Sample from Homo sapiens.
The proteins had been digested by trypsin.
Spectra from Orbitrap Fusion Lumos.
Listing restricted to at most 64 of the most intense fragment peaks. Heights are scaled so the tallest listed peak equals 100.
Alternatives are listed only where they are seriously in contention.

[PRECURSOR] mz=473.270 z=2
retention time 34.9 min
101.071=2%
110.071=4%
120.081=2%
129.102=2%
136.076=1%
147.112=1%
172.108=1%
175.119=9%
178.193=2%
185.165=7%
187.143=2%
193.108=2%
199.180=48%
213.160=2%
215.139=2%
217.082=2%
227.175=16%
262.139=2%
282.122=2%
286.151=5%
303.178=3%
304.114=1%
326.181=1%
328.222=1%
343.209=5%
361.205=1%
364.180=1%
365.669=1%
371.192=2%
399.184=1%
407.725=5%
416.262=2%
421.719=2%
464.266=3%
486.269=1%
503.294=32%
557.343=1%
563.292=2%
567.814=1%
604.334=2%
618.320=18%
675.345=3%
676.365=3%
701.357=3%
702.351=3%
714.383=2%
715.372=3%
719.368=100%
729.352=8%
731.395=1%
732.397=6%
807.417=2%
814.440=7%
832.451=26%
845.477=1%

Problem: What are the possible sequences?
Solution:
* ILTDSIQR - high, 99%

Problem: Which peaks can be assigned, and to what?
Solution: 175.119 is y1+; 303.178 is y2+; 416.262 is y3+; 503.294 is y4+; 618.320 is y5+; 719.368 is y6+; 832.451 is y7+; 227.175 is b2+; 328.222 is b3+; 286.151 is y2-NH3+; 486.269 is y4-NH3+; 701.357 is y6-H2O+; 814.440 is y7-H2O+; 407.725 is y7-H2O++; 199.180 is a2+; 464.266 is p-H2O++; 187.143 is int. LT-CO; 215.139 is int. LT; 217.082 is int. TD; 304.114 is int. TDS; 101.071 is immonium Q

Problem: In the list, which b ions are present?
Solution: b2 and b3.

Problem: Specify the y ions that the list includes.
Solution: y1, y2, y3, y4, y5, y6 and y7.